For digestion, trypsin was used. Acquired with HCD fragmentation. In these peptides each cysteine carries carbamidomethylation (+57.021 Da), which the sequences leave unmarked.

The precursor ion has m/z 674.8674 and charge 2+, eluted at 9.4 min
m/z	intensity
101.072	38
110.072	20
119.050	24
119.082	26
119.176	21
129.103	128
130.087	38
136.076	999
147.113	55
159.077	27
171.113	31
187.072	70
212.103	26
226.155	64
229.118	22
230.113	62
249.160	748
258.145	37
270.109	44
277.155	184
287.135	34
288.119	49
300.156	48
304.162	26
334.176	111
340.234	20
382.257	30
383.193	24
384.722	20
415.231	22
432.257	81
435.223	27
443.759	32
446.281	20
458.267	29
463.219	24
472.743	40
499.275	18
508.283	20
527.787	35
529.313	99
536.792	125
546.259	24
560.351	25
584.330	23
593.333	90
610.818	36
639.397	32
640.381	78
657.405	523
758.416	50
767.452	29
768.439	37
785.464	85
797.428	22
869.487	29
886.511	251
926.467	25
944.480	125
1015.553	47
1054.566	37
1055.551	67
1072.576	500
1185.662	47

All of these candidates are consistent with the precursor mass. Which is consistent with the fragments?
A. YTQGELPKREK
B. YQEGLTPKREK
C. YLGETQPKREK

Final answer: C, YLGETQPKREK. b and y ions with a match: 6 for A, 7 for B and 16 for C.

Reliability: high
Fragment matches: y1 +K at 147.113, y3 +RE at 432.257, y4 +K at 560.351, y5 +P at 657.405, y6 +Q at 785.464, y7 +T at 886.511, y7²⁺ at 443.759, y8 +E at 1015.553, y8²⁺ at 508.283, y9 +G at 1072.576, y9²⁺ at 536.792, y10 +L at 1185.662, y10²⁺ at 593.333, b2 +YL at 277.155, b3 +G at 334.176, b4 +E at 463.219, y1-H2O at 129.103, y1-NH3 at 130.087, y2-H2O at 258.145, y3-NH3 at 415.231, y5-H2O at 639.397, y5-NH3 at 640.381, y6-H2O at 767.452, y6-NH3 at 768.439, y6-NH3²⁺ at 384.722, y7-NH3 at 869.487, y8-H2O²⁺ at 499.275, y9-H2O at 1054.566, y9-H2O²⁺ at 527.787, y10-H2O²⁺ at 584.330, b5-H2O at 546.259, a2 at 249.160, a4 at 435.223, int GE-CO at 159.077, int LG at 171.113, int GE at 187.072, int TQ-H2O at 212.103, int PK at 226.155, int TQ at 230.113, int GET-H2O at 270.109, int GET at 288.119, int LGE at 300.156, int PKR at 382.257, immonium Q at 101.072, immonium Y at 136.076